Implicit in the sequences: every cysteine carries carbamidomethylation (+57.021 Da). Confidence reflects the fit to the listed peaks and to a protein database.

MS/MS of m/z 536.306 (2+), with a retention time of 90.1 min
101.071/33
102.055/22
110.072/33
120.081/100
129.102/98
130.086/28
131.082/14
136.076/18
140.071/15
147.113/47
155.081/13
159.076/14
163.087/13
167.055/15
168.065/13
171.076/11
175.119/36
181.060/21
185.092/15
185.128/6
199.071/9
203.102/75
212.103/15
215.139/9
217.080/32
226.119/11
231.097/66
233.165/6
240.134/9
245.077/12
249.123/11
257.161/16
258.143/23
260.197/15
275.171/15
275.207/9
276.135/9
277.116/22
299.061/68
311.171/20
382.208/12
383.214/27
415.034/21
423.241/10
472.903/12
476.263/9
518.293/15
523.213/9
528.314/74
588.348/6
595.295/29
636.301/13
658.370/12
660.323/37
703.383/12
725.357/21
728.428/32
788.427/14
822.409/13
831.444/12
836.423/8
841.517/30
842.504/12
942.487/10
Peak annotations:
y1 +K: 147.113
y5: 528.314
y7 +SL: 728.428
y8 +L: 841.517
b2 +TE: 231.097
y1-H2O: 129.102
y1-NH3: 130.086
a2: 203.102
internal-PNV: 311.171
internal-PNVA: 382.208
E immonium: 102.055
Call: TELSLPNVAK [good]
PTMs: none
Calculated mass: 1070.5972 Da
Bond coverage: 4 of 9
Observed mass: 1070.597 Da

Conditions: Enzymatic digestion was performed using trypsin. Acquisition was done on Q Exactive.